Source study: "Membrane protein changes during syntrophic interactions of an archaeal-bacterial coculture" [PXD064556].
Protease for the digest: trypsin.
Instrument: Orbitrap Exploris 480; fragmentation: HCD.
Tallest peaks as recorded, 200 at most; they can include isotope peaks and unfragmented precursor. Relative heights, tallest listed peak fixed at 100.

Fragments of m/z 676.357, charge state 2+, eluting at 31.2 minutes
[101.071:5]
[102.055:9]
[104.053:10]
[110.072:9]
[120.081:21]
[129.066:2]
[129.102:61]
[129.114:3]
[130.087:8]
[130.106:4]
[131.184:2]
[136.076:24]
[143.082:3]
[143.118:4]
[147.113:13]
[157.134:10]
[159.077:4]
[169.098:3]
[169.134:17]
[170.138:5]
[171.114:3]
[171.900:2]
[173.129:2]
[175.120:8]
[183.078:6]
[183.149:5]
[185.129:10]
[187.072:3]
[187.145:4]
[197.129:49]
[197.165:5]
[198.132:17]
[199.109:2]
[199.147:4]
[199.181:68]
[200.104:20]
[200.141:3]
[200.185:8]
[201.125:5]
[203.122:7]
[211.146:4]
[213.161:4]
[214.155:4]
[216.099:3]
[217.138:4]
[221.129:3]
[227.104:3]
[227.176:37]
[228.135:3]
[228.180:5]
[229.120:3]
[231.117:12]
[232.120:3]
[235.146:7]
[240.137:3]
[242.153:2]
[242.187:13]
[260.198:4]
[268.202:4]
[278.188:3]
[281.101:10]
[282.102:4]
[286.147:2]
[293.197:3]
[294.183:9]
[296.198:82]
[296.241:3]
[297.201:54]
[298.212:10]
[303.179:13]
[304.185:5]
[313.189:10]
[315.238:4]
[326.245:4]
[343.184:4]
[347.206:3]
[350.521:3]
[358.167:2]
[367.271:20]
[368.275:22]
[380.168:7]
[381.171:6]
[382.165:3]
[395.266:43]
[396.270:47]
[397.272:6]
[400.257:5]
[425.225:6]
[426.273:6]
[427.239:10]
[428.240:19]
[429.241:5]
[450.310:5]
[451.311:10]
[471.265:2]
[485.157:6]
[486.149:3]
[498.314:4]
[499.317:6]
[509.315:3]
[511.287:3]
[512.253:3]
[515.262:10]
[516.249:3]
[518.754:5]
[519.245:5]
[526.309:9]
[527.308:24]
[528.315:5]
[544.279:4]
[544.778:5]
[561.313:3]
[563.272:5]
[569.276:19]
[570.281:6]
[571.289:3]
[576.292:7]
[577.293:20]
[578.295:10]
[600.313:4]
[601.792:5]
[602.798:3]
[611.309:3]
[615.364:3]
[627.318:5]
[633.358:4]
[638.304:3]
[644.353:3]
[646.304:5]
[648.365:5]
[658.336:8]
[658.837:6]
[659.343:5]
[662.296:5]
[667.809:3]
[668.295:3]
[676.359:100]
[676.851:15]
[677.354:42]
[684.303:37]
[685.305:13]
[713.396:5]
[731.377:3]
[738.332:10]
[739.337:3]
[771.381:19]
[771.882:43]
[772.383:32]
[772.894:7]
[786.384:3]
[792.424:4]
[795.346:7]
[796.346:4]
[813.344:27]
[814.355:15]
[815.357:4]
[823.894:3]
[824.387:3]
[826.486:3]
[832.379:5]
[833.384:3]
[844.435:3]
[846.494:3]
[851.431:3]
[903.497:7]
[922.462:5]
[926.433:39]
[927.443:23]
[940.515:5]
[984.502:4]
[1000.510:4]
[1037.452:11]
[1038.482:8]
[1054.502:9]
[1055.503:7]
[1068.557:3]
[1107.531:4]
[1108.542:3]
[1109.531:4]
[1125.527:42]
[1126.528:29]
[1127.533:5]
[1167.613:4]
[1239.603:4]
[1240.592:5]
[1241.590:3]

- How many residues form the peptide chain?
  It has 12 residues.

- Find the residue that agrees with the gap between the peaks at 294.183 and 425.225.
  A gap of 131.042 fits methionine (M), residue mass 131.040.

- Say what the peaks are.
  199.181 a2
129.102 y1-H2O
1125.527 y10
926.433 y8
684.303 y6
227.176 b2
1126.528 y10 isotope
813.344 y7
927.443 y8 isotope
120.081 Imm-F
569.276 y5
147.113 y1
685.305 y6 isotope
1037.452 y9-NH3
313.189 int. IAQ
104.053 Imm-M
298.212 b3
294.183 y2
1054.502 y9
102.055 Imm-E
130.087 y1-NH3
200.185 a2 isotope
1055.503 y9 isotope
795.346 y7-H2O
570.281 y5 isotope
425.225 y3
426.273 b4
101.071 Imm-Q
1127.533 y10 2nd isotope
563.272 y10²⁺
228.180 b2 isotope
1107.531 y10-H2O
796.346 y7-H2O isotope
130.106 y1-H2O isotope
1108.542 y10-H2O isotope
571.289 y5 2nd isotope
512.253 y4

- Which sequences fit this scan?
  #1 LIAQLEN(+0.98)GSMFK [99%]

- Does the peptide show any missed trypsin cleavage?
  Count: 0.